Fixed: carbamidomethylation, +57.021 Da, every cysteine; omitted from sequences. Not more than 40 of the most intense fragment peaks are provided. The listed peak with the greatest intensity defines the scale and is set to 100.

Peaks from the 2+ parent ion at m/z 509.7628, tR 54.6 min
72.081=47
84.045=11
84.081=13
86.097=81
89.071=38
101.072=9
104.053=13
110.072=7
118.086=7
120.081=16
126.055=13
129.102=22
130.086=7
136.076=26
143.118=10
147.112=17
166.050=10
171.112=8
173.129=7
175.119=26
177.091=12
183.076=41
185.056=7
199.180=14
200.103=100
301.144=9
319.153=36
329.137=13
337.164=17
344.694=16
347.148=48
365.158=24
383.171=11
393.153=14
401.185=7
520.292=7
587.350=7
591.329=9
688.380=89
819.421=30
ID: AQMPATMIR (prob. 99%)
Modifications: none
Mass error: +1.1 ppm
Explained intensity: 49%
Bonds covered: 5 of 8
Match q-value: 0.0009
Order not shown by the fragments: A1-Q2, T6-I8
Marked peaks: 84.045 imm. Q-NH3, 86.097 imm. L/I, 101.072 imm. Q, 104.053 imm. M, 175.119 y_1, 183.076 b_2-NH3, 200.103 b_2, 344.694 y_6²⁺, 401.185 internal MPAT, 520.292 y_4, 591.329 y_5, 688.380 y_6, 819.421 y_7

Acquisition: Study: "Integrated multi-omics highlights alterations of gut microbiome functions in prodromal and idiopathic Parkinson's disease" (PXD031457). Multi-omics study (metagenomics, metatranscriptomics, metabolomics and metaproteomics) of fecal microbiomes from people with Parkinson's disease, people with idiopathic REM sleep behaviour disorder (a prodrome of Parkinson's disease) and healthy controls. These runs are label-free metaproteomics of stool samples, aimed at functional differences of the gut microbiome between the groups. Recorded for this sample: organism: human gut metagenome; material: feces. Protein digestion was performed with trypsin. For these measurements the instrument was Q Exactive HF.